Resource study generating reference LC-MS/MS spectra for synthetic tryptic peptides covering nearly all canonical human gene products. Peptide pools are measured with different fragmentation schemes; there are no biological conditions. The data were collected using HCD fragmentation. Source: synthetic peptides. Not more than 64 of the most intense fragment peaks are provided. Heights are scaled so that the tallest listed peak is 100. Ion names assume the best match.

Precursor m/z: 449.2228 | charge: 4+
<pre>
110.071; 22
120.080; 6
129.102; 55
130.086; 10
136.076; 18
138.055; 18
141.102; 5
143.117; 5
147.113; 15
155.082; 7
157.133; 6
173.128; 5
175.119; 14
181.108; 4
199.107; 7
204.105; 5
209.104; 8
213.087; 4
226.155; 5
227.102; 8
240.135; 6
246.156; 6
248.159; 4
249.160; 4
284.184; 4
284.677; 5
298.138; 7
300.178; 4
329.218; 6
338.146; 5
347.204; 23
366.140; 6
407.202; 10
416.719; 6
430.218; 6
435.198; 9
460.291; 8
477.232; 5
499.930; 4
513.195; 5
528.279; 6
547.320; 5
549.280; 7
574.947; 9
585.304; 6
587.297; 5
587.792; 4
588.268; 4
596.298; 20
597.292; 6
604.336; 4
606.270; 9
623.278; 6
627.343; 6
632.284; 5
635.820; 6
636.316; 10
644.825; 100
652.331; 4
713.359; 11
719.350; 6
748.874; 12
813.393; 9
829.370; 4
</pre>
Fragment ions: {"175.119": "y1", "246.156": "y2", "347.204": "y3", "460.291": "y4", "547.320": "y5", "604.336": "y6", "596.298": "y11++", "644.825": "y12++", "430.218": "y12+++", "713.359": "y13++", "748.874": "y14++", "813.393": "y15++", "407.202": "y15++++", "574.947": "y16+++", "298.138": "b3", "587.297": "y11-H2O++", "587.792": "y11-NH3++", "635.820": "y12-H2O++", "636.316": "y12-NH3++", "141.102": "a2", "181.108": "internal AH-CO", "199.107": "internal PE-CO", "209.104": "internal AH", "227.102": "internal PE", "338.146": "internal EAH", "435.198": "internal PEAH", "110.071": "immonium H"}
Candidates: {"APEAHPPRSC[+57.0215]SGSLTAR": "near certain, 99%"}
PTMs: carbamidomethylation on C10
Calculated monoisotopic mass: 1792.8639 Da
Precursor error: -1.0 ppm
Explained intensity: 54%
Measured neutral mass: 1792.862 Da